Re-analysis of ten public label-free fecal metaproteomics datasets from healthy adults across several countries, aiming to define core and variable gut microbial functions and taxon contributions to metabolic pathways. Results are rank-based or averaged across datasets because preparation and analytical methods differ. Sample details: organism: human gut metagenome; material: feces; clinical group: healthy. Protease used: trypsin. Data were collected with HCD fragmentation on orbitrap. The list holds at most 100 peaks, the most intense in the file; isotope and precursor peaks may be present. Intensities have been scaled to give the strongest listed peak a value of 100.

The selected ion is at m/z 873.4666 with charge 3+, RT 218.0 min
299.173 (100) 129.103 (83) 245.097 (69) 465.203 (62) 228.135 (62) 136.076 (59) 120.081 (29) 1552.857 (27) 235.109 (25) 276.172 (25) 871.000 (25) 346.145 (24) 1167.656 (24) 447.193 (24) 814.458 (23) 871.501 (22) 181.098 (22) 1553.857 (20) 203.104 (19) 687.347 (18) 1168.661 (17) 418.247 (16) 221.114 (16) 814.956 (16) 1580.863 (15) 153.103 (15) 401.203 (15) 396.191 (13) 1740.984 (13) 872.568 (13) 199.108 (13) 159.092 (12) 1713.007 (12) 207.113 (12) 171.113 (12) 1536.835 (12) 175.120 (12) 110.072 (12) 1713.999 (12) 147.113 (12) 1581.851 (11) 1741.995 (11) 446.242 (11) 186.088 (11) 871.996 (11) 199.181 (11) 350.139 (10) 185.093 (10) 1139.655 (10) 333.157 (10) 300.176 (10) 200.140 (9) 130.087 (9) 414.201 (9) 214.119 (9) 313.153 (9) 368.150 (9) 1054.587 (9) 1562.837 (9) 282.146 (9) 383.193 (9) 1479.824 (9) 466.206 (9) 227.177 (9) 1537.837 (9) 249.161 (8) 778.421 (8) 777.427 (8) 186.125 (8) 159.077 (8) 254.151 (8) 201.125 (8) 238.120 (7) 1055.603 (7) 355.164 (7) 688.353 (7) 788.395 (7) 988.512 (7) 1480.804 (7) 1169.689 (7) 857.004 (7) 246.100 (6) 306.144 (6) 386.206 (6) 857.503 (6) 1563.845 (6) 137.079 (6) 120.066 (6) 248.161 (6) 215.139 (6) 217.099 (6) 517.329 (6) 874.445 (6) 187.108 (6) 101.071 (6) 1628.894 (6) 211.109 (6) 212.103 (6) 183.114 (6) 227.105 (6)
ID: INAFKPTADRPFVLGLPTGGTPM(+15.99)TT
Probability correct: 0.90
Next best: none
Modified residues: oxidation on M23
Molecular formula: C118H188N30O35S
Calculated mass: 2617.3574 Da
Precursor error: +7.8 ppm
Matched intensity: 43%
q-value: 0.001
Neutral mass: 2617.378 Da
Order not fixed by the main ion series: I1-N2, K5-G15, P17-T21
Peak labels:
- 120.066: y1
- 221.114: y2
- 368.150: y3
- 465.203: y4
- 228.135: b2
- 299.173: b3
- 446.242: b4
- 814.458: b15++
- 1740.984: b16
- 871.000: b16++
- 203.104: y2-H2O
- 350.139: y3-H2O
- 401.203: y4-CH4SO
- 447.193: y4-H2O
- 211.109: b2-NH3
- 282.146: b3-NH3
- 1552.857: b14-H2O
- 777.427: b14-NH3++
- 200.140: a2
- 418.247: a4
- 313.153: internal PTGG
- 333.157: internal NAF
- 346.145: internal TPM(+15.99)
- 414.201: internal PTGGT
- 120.081: imm. F
- 300.176: b3 iso1
- 466.206: y4 iso1
- 814.956: b15++ iso1
- 871.501: b16++ iso1
- 871.996: b16++ iso2
- 1553.857: b14-H2O iso1
- 1741.995: b16 iso1